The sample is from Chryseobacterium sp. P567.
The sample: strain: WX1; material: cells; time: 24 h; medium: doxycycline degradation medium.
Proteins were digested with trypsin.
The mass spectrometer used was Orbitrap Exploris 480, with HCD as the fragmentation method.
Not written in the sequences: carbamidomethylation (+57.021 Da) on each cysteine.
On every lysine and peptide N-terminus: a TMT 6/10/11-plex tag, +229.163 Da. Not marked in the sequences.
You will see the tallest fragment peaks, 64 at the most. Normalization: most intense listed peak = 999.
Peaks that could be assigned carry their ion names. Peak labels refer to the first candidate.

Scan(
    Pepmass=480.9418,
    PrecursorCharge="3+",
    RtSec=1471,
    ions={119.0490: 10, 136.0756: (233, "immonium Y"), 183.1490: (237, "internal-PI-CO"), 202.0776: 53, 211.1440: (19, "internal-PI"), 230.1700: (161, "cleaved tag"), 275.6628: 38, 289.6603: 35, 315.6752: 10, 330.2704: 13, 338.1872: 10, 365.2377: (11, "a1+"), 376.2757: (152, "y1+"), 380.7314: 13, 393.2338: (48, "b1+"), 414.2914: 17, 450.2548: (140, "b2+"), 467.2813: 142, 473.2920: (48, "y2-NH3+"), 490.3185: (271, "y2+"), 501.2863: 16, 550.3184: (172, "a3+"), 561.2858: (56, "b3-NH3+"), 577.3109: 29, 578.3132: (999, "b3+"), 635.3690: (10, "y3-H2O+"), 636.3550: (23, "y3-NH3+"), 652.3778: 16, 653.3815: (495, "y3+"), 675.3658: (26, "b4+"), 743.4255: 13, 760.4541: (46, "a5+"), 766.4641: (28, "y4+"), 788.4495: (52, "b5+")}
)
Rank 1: YGQPIYNK (90%)
Modified residues: only the fixed ones
Formula: C62[13C]8H107N13[15N]2O17
Precursor error: -9.9 ppm
Matched intensity: 89%
Backbone bonds with an ion: 7 of 7
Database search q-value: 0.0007
Observed mass: 1439.804 Da
Residues the ladder does not order: none